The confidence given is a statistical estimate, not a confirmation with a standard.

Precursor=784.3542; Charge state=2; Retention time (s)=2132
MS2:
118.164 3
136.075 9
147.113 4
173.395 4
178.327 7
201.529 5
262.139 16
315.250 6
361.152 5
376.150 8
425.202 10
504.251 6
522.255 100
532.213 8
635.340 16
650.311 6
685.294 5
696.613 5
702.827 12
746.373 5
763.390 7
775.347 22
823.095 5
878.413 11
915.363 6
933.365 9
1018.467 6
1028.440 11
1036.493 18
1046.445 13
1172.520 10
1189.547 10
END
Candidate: YSQH(ox)SADQLPYDK 0.90
PTMs: oxidation on H4; Explained intensity: 81%; Cleavages seen: 9 of 12; Precursor neutral mass: 1566.694 Da; Residues the ladder does not order: S2-Q3, S5-D7
Explained peaks:
136.075,Imm-Y
147.113,y1
262.139,y2
361.152,b3-H2O
376.150,internal PYD
425.202,y3
522.255,y4
532.213,b4
635.340,y5
702.827,y12²⁺
746.373,y6-NH3
763.390,y6
775.347,precursor-H2O²⁺
915.363,b8-H2O
933.365,b8
1028.440,b9-H2O
1036.493,y9
1046.445,b9
1172.520,y10-NH3
1189.547,y10

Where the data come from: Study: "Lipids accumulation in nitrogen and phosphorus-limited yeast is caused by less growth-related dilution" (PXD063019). Organisms in this study: Yarrowia lipolytica and Rhodotorula toruloides. Recorded for this sample: strain: IFO0880; material: cells; method: label-free data-dependent acquisition, Orbitrap Fusion Lumos. Enzyme used for proteolysis: trypsin. Ion dissociation was performed by HCD.